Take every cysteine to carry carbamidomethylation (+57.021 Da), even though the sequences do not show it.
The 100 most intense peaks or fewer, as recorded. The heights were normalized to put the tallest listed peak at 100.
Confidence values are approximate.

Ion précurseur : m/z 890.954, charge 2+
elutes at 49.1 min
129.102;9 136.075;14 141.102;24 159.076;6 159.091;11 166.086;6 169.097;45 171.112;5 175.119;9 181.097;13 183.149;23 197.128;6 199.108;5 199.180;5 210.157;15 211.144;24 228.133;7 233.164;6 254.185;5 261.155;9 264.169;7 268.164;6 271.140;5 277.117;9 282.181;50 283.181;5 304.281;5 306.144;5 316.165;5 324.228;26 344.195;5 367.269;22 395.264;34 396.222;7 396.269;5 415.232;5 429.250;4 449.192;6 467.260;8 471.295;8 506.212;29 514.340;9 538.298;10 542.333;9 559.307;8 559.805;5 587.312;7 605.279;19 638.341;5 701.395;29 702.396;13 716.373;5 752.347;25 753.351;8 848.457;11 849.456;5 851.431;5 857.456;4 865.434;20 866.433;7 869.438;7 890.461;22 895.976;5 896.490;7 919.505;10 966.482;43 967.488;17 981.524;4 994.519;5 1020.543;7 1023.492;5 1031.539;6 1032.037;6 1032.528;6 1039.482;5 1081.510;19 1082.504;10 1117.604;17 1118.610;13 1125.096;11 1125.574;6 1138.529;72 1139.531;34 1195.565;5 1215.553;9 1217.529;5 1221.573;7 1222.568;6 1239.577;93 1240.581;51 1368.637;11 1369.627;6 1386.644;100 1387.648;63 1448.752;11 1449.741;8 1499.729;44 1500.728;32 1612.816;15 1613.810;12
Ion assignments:
175.119 y1
449.192 y4
506.212 y5
605.279 y6
752.347 y7
865.434 y8
966.482 y9
1081.510 y10
1138.529 y11
1239.577 y12
1386.644 y13
1499.729 y14
1612.816 y15
169.097 b2
282.181 b3
395.264 b4
542.333 b5
1221.573 y12-H2O
1368.637 y13-H2O
264.169 b3-H2O
141.102 a2
254.185 a3
367.269 a4
514.340 a5
159.076 TG internal
183.149 PI-CO internal
211.144 PI internal
306.144 FTG internal
324.228 PIL internal
471.295 PILF internal
396.269 b4 isotope
753.351 y7 isotope
866.433 y8 isotope
967.488 y9 isotope
1082.504 y10 isotope
1139.531 y11 isotope
1222.568 y12-H2O isotope
1240.581 y12 isotope
1387.648 y13 isotope
1500.728 y14 isotope
1613.810 y15 isotope
Peptide call: APILFTGDTLFVGGCGR
Estimated confidence: 99%
Not ruled out: none
Mods: only the fixed ones; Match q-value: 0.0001; Species: Toxoplasma gondii; Precursor neutral mass: 1779.893 Da; Residues the ladder does not order: A1-P2, G14-G16

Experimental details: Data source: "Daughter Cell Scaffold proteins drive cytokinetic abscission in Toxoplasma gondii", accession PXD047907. The material is from Toxoplasma gondii GT1. Conditions of this sample: material: tachyzoites. Enzymatic digestion was performed using trypsin. Acquired on Q Exactive.